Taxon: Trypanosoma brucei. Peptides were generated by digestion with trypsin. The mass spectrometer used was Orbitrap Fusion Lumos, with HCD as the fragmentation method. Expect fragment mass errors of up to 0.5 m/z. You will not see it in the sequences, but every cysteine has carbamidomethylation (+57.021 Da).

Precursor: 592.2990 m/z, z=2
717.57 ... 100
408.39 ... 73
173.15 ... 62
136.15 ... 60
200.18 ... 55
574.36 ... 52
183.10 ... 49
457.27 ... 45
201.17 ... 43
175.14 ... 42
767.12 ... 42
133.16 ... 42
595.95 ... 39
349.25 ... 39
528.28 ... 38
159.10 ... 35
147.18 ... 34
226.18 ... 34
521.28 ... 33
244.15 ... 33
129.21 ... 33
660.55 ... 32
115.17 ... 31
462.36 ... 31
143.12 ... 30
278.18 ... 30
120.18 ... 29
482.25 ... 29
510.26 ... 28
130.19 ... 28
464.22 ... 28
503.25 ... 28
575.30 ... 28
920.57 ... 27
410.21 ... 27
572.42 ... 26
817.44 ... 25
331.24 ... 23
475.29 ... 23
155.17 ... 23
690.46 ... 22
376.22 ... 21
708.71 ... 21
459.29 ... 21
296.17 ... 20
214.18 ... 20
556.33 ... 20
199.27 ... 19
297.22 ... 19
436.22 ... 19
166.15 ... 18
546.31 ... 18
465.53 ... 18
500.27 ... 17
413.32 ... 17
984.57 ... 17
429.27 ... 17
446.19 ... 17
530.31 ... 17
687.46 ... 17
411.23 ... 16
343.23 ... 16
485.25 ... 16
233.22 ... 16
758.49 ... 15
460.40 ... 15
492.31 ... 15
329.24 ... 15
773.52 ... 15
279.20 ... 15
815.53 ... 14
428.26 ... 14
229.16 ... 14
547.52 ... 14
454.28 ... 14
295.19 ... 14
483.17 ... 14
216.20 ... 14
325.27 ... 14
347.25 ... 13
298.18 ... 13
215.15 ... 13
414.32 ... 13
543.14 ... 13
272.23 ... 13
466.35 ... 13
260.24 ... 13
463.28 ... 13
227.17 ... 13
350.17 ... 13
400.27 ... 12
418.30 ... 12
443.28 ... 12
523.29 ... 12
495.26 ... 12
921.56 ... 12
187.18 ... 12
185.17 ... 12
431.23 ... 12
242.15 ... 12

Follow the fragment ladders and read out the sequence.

With a charge of 2+, the precursor at m/z 592.2990 amounts to 1182.583 Da as a neutral molecule.

Reading from the C-terminal end, the y series starts at water plus a proton (19.018):
y1 147.18: +128.16 = K/Q
y2 278.18: +131.00 = M
y3 349.25: +71.07 = A
y4 462.36: +113.11 = L/I
y6 690.46: +228.10 = a gap that fits D + L/I, or E + V, or M + P, or N + N (order open)
y8 984.57: +294.11 = a gap that fits F + F, or F + M(+15.99), or M + Y, or M(+15.99) + M(+15.99) (order open)
End of the y ladder to MH+: 199.02 = a gap that fits A + K/Q (order open)

Here is the b series, read from the N-terminus and starting from a proton (1.007):
b2 200.18: +199.17 = a gap that fits A + K/Q (order open)
b3 347.25: +147.07 = F

b 347.25 plus y 690.46 differs from the neutral mass plus two protons by 146.89 = tentatively F, or M(+15.99)

Reading, N- to C-terminus: <199.17>F<146.89><228.10>LAM(K/Q) (unresolved stretches are given as masses). L stands for leucine or isoleucine, which have the same mass.

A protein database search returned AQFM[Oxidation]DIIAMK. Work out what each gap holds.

AQ weighs 199.096, for the gap of 199.17.
M[Oxidation] weighs 147.035, for the gap of 146.89.
DI weighs 228.111, for the gap of 228.10.
Its calculated mass is 1182.578 Da, and the precursor gives 1182.583.

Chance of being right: 99%
Marked peaks:
immonium F: 120.18
y1-H2O: 129.21
y1: 147.18
b2-NH3: 183.10
b2: 200.18
y2-H2O: 260.24
y2: 278.18
b3-H2O: 329.24
y3-H2O: 331.24
b3: 347.25
y3: 349.25
y3 M+1: 350.17
y4: 462.36
y4 M+1: 463.28
y6: 690.46
b7-H2O: 817.44
y8: 984.57